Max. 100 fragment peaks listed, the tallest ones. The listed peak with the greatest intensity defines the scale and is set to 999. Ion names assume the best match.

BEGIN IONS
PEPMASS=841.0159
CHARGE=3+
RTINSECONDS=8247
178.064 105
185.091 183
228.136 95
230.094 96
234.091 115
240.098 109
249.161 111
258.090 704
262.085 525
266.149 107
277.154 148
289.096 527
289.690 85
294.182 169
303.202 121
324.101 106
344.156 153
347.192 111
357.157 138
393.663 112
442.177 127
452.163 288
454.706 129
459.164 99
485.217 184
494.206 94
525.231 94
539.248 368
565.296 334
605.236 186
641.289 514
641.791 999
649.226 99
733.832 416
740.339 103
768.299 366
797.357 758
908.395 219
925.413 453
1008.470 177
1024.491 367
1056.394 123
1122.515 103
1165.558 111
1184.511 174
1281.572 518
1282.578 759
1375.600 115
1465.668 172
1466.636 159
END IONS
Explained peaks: 1282.58 -> y11+i, 797.36 -> y7, 258.09 -> internal-PC(cam), 289.10 -> internal-C(cam)Q, 262.09 -> b2, 1281.57 -> y11, 641.29 -> y11^2, 925.41 -> y8, 1024.49 -> y9, 768.30 -> b6, 452.16 -> internal-QYC(cam), 908.40 -> y8-17, 605.24 -> b5, 485.22 -> internal-PC(cam)VQ, 185.09 -> internal-PS, 1184.51 -> y10, 1465.67 -> y13, 294.18 -> y2, 344.16 -> internal-SQQ, 277.15 -> y2-17, 357.16 -> internal-PC(cam)V, 454.71 -> y8-17^2, 442.18 -> internal-PSPC(cam), 1056.39 -> b8, 234.09 -> a2, 324.10 -> internal-YC(cam), 740.34 -> y6, 459.16 -> b4-18, 230.09 -> internal-PC(cam)-28, 228.14 -> internal-VQ
Top candidate: TC(cam)SQQYC(cam)QPSPC(cam)VQGTC(cam)NAFK
Match confidence: confident
Elemental formula: C102H157N31O36S4
Theoretical neutral mass: 2520.0290 Da
Matched intensity: 68%
Bonds covered: 11 of 20
Source protein: Uncharacterized protein (TRIADDRAFT_54273, B3RRK3)
Position in protein: 254-274
Neutral mass: 2520.026 Da

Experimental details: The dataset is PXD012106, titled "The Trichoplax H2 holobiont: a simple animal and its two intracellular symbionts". Sampled organism(s): Trichoplax sp. H2. The digestion used trypsin. Acquisition: HCD on Q Exactive.